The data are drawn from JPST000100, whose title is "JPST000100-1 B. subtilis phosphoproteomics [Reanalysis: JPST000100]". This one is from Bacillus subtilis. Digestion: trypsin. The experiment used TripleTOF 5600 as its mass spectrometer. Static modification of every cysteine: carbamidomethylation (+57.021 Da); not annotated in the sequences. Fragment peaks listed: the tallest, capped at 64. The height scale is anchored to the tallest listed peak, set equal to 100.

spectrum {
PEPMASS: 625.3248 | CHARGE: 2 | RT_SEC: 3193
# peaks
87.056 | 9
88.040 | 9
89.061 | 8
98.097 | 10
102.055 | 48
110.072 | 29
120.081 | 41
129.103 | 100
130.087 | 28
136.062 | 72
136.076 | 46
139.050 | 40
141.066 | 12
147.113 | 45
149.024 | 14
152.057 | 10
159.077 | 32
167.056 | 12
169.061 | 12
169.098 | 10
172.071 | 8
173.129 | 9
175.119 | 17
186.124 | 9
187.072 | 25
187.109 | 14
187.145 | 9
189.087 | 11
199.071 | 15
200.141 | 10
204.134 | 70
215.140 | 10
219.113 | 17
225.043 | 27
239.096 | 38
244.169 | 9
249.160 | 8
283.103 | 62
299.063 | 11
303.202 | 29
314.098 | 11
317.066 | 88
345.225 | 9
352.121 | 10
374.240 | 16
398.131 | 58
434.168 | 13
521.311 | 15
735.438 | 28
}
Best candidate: EGNDVTLFAVGK 99%
PTMs: none; Calculated monoisotopic mass: 1248.6350 Da; Mass error: +0.0 ppm; Bonds covered: 7 of 11; From protein: Acetoin:2,6-dichlorophenolindophenol oxidoreductase subunit beta (acoB, O34591); Position in protein: 213-224; Protein's organism: Bacillus subtilis; Observed mass: 1248.635 Da
Annotated peaks: 87.056: N immonium, 88.040: D immonium, 102.055: a1, 120.081: F immonium, 129.103: y1-H2O, 130.087: y1-NH3, 147.113: y1, 159.077: a2, 169.061: b2-H2O, 172.071: int. GN, 186.124: y2-H2O, 187.072: b2, 187.109: y2-NH3, 187.145: int. TL-CO, 204.134: y2, 215.140: int. TL, 219.113: int. FA, 283.103: b3-H2O, 303.202: y3, 374.240: y4, 398.131: b4-H2O, 521.311: y5, 735.438: y7